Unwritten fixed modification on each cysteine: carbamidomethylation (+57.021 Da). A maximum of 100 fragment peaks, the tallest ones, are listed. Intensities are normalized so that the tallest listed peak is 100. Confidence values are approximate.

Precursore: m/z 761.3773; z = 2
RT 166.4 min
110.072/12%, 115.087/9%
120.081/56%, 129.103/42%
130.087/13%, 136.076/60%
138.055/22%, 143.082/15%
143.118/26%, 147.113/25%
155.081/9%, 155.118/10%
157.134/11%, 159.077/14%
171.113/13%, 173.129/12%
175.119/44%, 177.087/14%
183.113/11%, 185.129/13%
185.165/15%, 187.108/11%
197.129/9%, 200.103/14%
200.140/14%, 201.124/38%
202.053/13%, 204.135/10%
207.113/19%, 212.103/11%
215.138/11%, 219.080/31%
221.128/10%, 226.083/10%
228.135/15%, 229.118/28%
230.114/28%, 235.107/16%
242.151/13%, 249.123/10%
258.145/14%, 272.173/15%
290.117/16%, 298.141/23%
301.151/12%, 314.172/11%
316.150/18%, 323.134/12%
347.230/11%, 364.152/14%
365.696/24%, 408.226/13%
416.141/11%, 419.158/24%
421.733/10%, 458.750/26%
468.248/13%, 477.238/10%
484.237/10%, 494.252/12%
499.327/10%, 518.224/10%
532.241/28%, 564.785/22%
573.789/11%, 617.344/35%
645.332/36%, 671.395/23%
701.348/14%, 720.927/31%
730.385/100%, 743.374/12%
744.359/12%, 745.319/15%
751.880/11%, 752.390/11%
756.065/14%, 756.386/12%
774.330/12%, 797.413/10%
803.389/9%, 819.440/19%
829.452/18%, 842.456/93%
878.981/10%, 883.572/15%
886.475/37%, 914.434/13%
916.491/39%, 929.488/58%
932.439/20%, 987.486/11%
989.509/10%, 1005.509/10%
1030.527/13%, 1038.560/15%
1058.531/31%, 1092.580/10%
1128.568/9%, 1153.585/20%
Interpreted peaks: b2-CH4SO at 155.081, y2-H2O at 159.077, y2 at 177.087, b2 at 219.080, y3-H2O at 230.114, b3 at 290.117, b4 at 419.158, b5-CH4SO at 468.248, y5 at 477.238, b5 at 532.241, b6 at 645.332, y7-H2O at 701.348, b8 at 803.389, b9-H2O at 914.434, b9 at 932.439, b11-H2O at 1128.568
Call: AM[Oxidation]AELLGTELTQAAS
Posterior probability: 0.90
Mods: oxidation on M2; Formula: C63H108N16O25S; Bond coverage: 9 of 14; Precursor neutral mass: 1520.740 Da; Order not fixed by the main ion series: A1-M2, G7-T8, T11-A13, A14-S15

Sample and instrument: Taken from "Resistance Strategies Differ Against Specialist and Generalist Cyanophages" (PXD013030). The sample: organism: Synechococcus; treatment: cyanophage infection. The digesting enzyme was trypsin. Instrument: Q Exactive, HCD.